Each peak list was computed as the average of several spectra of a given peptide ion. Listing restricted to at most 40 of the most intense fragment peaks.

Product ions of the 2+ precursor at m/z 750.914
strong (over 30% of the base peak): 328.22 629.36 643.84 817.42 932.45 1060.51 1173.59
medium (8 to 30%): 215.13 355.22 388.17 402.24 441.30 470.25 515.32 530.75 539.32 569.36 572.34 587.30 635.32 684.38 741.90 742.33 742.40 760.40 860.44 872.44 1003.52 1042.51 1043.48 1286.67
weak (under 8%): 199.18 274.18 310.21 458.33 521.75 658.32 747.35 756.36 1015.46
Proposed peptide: TILLQDGMGGLQVR (99%)
Monoisotopic mass: 1499.8130 Da | Intensity explained: 90% | Cleavages seen: 11 of 13 | Protein: DIBOA-glucoside dioxygenase BX6 (BX6, Q84TC2) | Order not shown by the fragments: T1-I2, V13-R14
Interpreted peaks:
- y2, 274.18
- y3, 402.24
- y4, 515.32
- y5, 572.34
- y6, 629.36
- y7, 760.40
- y8, 817.42
- y9, 932.45
- y10, 1060.51
- y10^2, 530.75
- y11, 1173.59
- y11^2, 587.30
- y12, 1286.67
- y12^2, 643.84
- b2, 215.13
- b3, 328.22
- b4, 441.30
- b5, 569.36
- b6, 684.38
- b8, 872.44
- y10-H2O, 1042.51
- y10-NH3, 1043.48
- y10-H2O^2, 521.75
- y12-NH3^2, 635.32
- b3-H2O, 310.21
- prec-H2O^2, 741.90
- LLQ internal, 355.22
- LLQD internal, 470.25
- prec-H2O^2 M+1, 742.40

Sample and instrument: Species: Zea mays. Peptide fragmentation: CID.